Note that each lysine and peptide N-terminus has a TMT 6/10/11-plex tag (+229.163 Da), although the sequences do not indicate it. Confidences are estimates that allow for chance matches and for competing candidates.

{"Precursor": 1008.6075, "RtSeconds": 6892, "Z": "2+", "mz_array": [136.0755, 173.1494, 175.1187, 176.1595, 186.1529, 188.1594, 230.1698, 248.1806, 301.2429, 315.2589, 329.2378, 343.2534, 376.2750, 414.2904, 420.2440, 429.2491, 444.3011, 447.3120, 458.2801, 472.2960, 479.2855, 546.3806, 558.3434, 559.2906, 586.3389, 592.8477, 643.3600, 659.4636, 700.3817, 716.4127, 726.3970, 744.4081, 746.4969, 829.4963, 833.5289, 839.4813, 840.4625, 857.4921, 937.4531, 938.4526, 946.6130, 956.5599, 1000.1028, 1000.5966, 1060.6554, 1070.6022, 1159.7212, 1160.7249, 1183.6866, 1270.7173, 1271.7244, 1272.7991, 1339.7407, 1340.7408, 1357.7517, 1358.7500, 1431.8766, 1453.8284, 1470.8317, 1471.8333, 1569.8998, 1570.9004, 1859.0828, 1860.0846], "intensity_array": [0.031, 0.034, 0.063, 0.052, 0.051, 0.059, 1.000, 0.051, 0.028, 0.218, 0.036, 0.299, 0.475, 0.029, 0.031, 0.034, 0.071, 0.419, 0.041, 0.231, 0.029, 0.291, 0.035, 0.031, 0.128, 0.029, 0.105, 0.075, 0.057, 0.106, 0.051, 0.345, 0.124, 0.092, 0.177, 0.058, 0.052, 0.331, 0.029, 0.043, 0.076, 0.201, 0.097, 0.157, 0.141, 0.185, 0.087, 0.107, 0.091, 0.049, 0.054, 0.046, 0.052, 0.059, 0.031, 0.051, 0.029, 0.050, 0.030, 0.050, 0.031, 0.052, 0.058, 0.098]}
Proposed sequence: LENGTIVNLSSIVAK
Reliability: 0.99
Modifications: only the fixed ones
Elemental formula: C84[13C]8H160N20[15N]2O27
Calculated monoisotopic mass: 2015.2032 Da
Precursor mass error: -1.4 ppm
Matched intensity: 86%
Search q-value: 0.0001
Order not fixed by the main ion series: none
Explained peaks: 230.17 (whole tag) | 315.26 (a1) | 343.25 (b1) | 376.28 (y1) | 444.30 (a2) | 447.31 (y2) | 472.30 (b2) | 546.38 (y3) | 558.34 (a3) | 586.34 (b3) | 643.36 (b4) | 659.46 (y4) | 716.41 (a5) | 726.40 (b5-18) | 744.41 (b5) | 746.50 (y5) | 829.50 (a6) | 833.53 (y6) | 839.48 (b6-18) | 840.46 (b6-17) | 857.49 (b6) | 946.61 (y7) | 956.56 (b7) | 1000.10 (prec-17(2+)) | 1000.60 (prec-17(2+) iso1) | 1060.66 (y8) | 1070.60 (b8) | 1159.72 (y9) | 1160.72 (y9 iso1) | 1183.69 (b9) | 1270.72 (b10) | 1271.72 (b10 iso1) | 1272.80 (y10) | 1339.74 (b11-18) | 1340.74 (b11-18 iso1) | 1357.75 (b11) | 1358.75 (b11 iso1) | 1470.83 (b12) | 1471.83 (b12 iso1) | 1569.90 (b13) | 1570.90 (b13 iso1)

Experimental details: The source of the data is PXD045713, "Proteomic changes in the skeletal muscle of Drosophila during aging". In terms of species, the sample is from Drosophila melanogaster. Enzymatic digestion was performed using trypsin. The instrument was Orbitrap Fusion, and the fragmentation method was HCD.